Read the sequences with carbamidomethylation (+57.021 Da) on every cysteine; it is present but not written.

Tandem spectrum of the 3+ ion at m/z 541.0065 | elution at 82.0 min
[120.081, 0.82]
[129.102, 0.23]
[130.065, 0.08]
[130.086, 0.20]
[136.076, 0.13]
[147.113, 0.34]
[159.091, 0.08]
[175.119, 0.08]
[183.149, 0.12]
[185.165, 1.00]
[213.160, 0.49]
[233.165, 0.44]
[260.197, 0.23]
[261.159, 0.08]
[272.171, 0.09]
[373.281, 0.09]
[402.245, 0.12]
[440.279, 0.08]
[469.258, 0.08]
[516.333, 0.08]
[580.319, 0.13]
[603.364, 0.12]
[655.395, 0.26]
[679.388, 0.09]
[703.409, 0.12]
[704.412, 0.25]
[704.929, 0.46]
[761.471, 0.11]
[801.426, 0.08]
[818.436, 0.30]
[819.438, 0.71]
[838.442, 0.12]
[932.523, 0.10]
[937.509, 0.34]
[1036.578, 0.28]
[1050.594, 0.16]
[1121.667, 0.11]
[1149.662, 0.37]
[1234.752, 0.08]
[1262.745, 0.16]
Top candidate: VLVGEEVRPAVVLIK
Estimated confidence: confident
Other candidates: -
Formula: C75H133N19O20; Monoisotopic mass: 1619.9974 Da; Bond coverage: 8 of 14; Source protein: allantoinase (zgc:103559, A0A8P4GI96); Protein positions: 15-29; Protein's organism: Dicentrarchus labrax; Order not shown by the fragments: G4-A10
Peak labels: 129.102 (y1-H2O), 130.086 (y1-NH3), 147.113 (y1), 185.165 (a2), 213.160 (b2), 260.197 (y2), 373.281 (y3), 655.395 (y12²⁺), 704.929 (y13²⁺), 761.471 (y14²⁺), 1050.594 (b10), 1121.667 (a11), 1149.662 (b11), 1234.752 (y11-H2O)

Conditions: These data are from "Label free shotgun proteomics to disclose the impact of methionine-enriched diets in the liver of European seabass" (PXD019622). Derived from Dicentrarchus labrax. The sample: material: liver; time: 85 days of feeding. Digestion enzyme: trypsin. Instrument used: Q Exactive.